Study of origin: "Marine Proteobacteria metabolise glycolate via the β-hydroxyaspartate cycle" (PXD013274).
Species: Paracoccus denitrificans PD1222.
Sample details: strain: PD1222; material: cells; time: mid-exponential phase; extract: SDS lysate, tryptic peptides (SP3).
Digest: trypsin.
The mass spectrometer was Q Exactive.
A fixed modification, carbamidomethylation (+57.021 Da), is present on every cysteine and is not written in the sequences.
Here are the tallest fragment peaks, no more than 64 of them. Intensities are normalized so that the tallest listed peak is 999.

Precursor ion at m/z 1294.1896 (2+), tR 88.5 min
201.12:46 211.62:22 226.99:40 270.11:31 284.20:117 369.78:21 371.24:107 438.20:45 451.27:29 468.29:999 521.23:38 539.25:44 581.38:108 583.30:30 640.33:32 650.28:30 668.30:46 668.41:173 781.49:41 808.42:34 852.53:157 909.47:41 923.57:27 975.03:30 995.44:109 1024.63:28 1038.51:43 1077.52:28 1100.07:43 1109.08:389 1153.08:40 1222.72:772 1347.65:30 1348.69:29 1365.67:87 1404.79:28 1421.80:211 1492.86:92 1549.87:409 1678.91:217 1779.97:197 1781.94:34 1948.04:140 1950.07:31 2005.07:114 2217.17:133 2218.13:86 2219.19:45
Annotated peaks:
y4: 468.29
y5: 581.38
y6: 668.41
y7: 781.49
y8: 852.53
y9: 923.57
y10: 1024.63
y12: 1222.72
y14: 1421.80
y15: 1492.86
y16: 1549.87
y17: 1678.91
y18: 1779.97
y20: 1948.04
y21: 2005.07
y23(2+): 1109.08
b3: 284.20
b4: 371.24
b6: 583.30
b7: 640.33
b9: 808.42
b10: 909.47
b11: 1038.51
b15: 1365.67
b24: 2217.17
y4-17: 451.27
y14-17: 1404.79
y23-18(2+): 1100.07
b12-18: 1077.52
b15-18: 1347.65
int(LS): 201.12
int(PDG): 270.11
int(PDGPA): 438.20
int(PDGPAT): 539.25
Top hit: AVLSPDGPATEGAQAPTTAALSLPPVR
Assignment confidence: 0.99
Modified residues: none
Monoisotopic mass: 2586.3653 Da
Precursor error: -0.3 ppm
Bonds covered: 18 of 26
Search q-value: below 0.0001
Protein's organism: Paracoccus denitrificans
Neutral mass: 2586.365 Da